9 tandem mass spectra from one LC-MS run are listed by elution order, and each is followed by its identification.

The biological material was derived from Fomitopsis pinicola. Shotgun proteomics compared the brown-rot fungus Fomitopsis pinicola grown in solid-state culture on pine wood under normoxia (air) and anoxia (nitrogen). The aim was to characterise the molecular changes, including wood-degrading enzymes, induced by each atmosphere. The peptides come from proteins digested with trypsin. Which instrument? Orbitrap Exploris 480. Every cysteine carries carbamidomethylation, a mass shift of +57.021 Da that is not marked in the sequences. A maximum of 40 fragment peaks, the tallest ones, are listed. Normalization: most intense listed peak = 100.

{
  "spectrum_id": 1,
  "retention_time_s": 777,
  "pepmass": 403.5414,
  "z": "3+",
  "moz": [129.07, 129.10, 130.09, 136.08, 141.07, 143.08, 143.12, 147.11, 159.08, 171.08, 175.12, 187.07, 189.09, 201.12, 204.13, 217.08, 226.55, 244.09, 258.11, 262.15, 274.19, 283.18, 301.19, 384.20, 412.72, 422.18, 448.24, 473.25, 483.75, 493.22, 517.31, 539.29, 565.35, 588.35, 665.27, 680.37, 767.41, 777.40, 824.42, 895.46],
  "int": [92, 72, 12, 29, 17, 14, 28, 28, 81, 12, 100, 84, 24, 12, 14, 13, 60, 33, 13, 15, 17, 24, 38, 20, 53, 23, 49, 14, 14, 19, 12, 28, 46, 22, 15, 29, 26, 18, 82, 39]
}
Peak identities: 129.10 y1-H2O; 130.09 y1-NH3; 136.08 Y immonium; 147.11 y1; 204.13 y2; 283.18 y3-H2O; 301.19 y3; 539.29 y10++
Peptide matches:
- MTRPYTASPGK	90%
Molecular formula: C52H85N15O16S
Mass error: +0.4 ppm
Bonds covered: 4 of 10
Residues the ladder does not order: T2-S8

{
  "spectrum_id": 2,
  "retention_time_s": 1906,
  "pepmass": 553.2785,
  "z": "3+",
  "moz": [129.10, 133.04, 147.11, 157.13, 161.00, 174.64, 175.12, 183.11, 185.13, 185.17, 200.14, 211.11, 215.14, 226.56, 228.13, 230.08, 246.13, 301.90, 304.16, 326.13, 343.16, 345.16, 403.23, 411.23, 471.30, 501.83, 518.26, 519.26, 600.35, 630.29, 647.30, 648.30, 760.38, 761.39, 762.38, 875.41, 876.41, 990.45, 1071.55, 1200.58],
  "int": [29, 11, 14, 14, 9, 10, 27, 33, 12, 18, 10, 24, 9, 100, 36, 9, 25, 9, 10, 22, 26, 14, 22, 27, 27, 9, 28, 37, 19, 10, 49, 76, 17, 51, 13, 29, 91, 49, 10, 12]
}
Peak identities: 129.10 y1-H2O; 133.04 C(cam) immonium; 147.11 y1; 157.13 a2; 185.13 b2; 345.16 b3; 471.30 y4; 600.35 y5; 1071.55 y10; 1200.58 y11
Peptide matches:
- LACLEEADGVEPARK	90%
Molecular formula: C69H116N20O25S
Mass error: -0.3 ppm
Bonds covered: 7 of 14
Residues the ladder does not order: L1-A2, E6-V10, P12-R14
Likely interfering peptide: LNDIEDVER/2 at m/z 551.77, with 175.12 y1; 228.13 b2; 304.16 y2; 343.16 b3; 403.23 y3; 518.26 y4; 647.30 y5; 875.41 y7

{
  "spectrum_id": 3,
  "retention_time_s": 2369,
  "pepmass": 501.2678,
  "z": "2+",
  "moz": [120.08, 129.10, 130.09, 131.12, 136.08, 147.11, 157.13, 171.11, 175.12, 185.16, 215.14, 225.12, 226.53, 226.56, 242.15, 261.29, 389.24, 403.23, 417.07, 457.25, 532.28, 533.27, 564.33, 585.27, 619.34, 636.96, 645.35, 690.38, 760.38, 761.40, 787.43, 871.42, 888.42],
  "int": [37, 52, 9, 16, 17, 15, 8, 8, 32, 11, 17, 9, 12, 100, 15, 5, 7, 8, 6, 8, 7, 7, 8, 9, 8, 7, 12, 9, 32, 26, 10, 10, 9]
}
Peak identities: 175.12 y1; 225.12 b2-NH3; 242.15 b2; 403.23 y3; 532.28 y4; 645.35 y5; 760.38 y6; 871.42 y7-NH3; 888.42 y7
Peptide matches:
- LQDLELDR	99%
Molecular formula: C42H72N12O16
Mass error: +2.1 ppm
Bonds covered: 6 of 7
Residues the ladder does not order: L6-D7

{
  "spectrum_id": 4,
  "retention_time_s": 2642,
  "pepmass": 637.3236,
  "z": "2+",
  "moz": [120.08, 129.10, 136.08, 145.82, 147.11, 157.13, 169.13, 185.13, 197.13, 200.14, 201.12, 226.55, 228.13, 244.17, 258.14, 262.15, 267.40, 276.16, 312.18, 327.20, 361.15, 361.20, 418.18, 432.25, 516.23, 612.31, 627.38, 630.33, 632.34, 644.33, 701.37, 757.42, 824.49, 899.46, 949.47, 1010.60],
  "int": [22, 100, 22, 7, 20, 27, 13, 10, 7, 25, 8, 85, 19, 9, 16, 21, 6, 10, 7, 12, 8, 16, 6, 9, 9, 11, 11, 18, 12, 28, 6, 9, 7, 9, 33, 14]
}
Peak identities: 129.10 y1-H2O; 136.08 Y immonium; 147.11 y1; 258.14 y2-H2O; 276.16 y2; 432.25 y4; 630.33 b6; 644.33 y6; 757.42 y7
Peptide matches:
- [Gln->pyro-Glu]-QGGYKLPDGVEK	90%
Molecular formula: C57H88N14O19
Mass error: -1.9 ppm
Bonds covered: 5 of 11
Residues the ladder does not order: Q1-K5, P7-D8, G9-V10

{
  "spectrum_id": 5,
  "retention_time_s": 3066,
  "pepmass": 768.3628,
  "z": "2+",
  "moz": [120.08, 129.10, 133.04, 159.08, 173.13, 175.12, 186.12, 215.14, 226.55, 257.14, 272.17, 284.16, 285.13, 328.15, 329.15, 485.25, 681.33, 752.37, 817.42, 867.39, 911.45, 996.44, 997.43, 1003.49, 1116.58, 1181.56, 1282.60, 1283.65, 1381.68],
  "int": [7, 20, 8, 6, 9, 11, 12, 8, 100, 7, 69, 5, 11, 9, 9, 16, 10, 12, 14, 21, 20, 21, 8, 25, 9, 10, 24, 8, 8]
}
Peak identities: 133.04 C(cam) immonium; 159.08 b2; 175.12 y1; 272.17 y2; 817.42 y7; 1003.49 y9; 1116.58 y10
Peptide matches:
- TGCTLGEGPLYDPR	90%
Molecular formula: C65H102N18O23S
Mass error: +1.6 ppm
Bonds covered: 6 of 13
Residues the ladder does not order: T1-G2, C3-T4, G6-E7, G8-D12

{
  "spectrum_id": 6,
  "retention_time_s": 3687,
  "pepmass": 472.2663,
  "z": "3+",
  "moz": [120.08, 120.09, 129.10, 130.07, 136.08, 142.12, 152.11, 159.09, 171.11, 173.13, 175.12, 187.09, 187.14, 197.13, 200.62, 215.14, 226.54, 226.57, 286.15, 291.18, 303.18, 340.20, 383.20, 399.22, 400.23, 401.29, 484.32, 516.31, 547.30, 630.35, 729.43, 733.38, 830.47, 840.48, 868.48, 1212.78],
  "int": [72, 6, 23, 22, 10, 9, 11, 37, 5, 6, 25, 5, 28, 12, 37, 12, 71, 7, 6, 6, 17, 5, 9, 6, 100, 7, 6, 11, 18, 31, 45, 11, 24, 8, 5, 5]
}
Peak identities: 120.08 F immonium; 159.09 W immonium; 175.12 y1; 200.62 y4++; 286.15 y3-NH3; 291.18 b5++; 303.18 y3; 383.20 y4-NH3; 400.23 y4; 547.30 y5; 733.38 y6; 868.48 b7
Peptide matches:
- IKELPTWFPGAR	99%
Molecular formula: C68H103N17O16
Mass error: +0.1 ppm
Bonds covered: 6 of 11
Residues the ladder does not order: I1-P5, G10-A11
Likely interfering peptide: LTVNDLIR/2 at m/z 472.28, with 215.14 b2; 516.31 y4; 630.35 y5; 729.43 y6; 830.47 y7

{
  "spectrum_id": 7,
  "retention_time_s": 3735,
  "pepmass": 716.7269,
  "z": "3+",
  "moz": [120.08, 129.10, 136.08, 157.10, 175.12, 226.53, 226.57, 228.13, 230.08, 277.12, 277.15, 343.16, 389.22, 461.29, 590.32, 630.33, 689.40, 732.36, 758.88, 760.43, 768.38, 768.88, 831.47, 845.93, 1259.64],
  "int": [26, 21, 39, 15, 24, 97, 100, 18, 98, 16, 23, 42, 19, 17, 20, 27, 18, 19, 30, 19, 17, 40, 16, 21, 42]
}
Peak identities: 129.10 y1-H2O; 136.08 Y immonium; 461.29 y4; 590.32 y5; 630.33 y12++; 689.40 y6; 760.43 y7; 768.38 y14++; 831.47 y8; 1259.64 y12
Peptide matches:
- LATTLIYLGENQAAVESARK	90%
Molecular formula: C94H158N26O31
Mass error: +0.1 ppm
Bonds covered: 7 of 19
Residues the ladder does not order: L1-I6, Y7-L8, G9-Q12, S17-K20

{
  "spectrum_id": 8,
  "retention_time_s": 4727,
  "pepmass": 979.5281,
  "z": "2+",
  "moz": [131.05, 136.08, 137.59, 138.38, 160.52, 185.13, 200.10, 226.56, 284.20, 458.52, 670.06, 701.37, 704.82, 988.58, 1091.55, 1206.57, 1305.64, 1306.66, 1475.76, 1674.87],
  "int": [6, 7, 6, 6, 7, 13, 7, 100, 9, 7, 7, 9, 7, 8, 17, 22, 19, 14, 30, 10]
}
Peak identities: 136.08 Y immonium; 185.13 b2; 200.10 int. AQ; 284.20 b3; 701.37 y6; 1091.55 y9; 1206.57 y10; 1305.64 y11; 1475.76 y13; 1674.87 y15
Peptide matches:
- IAVAQGLVDYNILQNNGR	90%
Molecular formula: C85H140N26O27
Mass error: +1.8 ppm
Bonds covered: 7 of 17
Residues the ladder does not order: I1-A2, A4-Q5, G6-L7, Y10-I12, L13-R18

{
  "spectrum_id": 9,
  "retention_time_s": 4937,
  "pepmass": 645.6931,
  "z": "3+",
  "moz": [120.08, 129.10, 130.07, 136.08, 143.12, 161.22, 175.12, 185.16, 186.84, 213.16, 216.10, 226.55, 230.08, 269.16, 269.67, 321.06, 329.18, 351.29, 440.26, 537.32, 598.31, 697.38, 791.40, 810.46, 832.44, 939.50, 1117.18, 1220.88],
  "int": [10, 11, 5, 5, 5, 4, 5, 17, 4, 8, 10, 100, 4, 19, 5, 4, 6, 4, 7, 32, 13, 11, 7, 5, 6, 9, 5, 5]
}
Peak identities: 175.12 y1; 185.16 a2; 213.16 b2; 329.18 int. TNI; 598.31 y5; 697.38 y6; 810.46 y7; 939.50 y8
Peptide matches:
- LVTNILDNLELVSAQHR	90%
Molecular formula: C84H143N25O27
Mass error: -0.5 ppm
Bonds covered: 6 of 16
Residues the ladder does not order: L1-V2, T3-L9, S13-H16